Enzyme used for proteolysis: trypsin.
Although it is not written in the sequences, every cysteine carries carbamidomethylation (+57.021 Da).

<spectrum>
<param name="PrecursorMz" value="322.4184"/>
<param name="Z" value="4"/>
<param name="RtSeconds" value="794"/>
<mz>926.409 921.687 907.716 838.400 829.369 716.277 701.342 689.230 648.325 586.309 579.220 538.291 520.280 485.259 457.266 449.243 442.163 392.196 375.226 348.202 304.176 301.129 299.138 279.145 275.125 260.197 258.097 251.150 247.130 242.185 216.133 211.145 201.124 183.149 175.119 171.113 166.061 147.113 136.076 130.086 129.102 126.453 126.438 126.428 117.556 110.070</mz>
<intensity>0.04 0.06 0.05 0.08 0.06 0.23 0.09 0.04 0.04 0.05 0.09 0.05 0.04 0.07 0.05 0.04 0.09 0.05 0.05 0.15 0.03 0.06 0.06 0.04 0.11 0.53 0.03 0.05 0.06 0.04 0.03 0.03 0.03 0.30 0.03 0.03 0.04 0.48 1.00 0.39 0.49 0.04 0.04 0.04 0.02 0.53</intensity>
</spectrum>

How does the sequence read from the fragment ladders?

The precursor's neutral mass is 1285.644 Da, given m/z 322.4184 and charge 4+.

y ions, from the C-terminus, starting at water plus a proton (19.018):
y1 147.113: +128.095 = K
y2 260.197: +113.084 = L/I
y3 375.226: +115.029 = D
y4 538.291: +163.065 = Y
y5 701.342: +163.051 = Y
y6 838.400: +137.058 = H
How far from the last y ion to MH+? 448.25 = residues not identified by this step

b series, read from the N-terminus, beginning at a proton (1.007):
b? 449.243: +448.236 = residues not identified by this step
b? 586.309: +137.066 = H

Reading, N- to C-terminus: <448.236>HYYDLK (unresolved stretches are given as masses). Read L as L or I.

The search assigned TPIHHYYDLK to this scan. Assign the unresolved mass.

448.236 = TPIH (calculated 448.243)
Total: 1285.646 Da calculated, 1285.644 Da from the precursor.

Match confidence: 0.99
Labelled peaks: 110.070 [immonium H] | 129.102 [y1-H2O] | 130.086 [y1-NH3] | 136.076 [immonium Y] | 147.113 [y1] | 171.113 [a2] | 183.149 [int. PI-CO] | 211.145 [int. PI] | 242.185 [y2-H2O] | 247.130 [int. HH-CO] | 251.150 [int. IH] | 260.197 [y2] | 275.125 [int. HH] | 301.129 [int. HY] | 348.202 [int. PIH] | 375.226 [y3] | 442.163 [int. YYD] | 449.243 [b4] | 485.259 [int. PIHH] | 520.280 [y4-H2O] | 538.291 [y4] | 579.220 [int. HYYD] | 586.309 [b5] | 648.325 [int. PIHHY] | 701.342 [y5] | 838.400 [y6]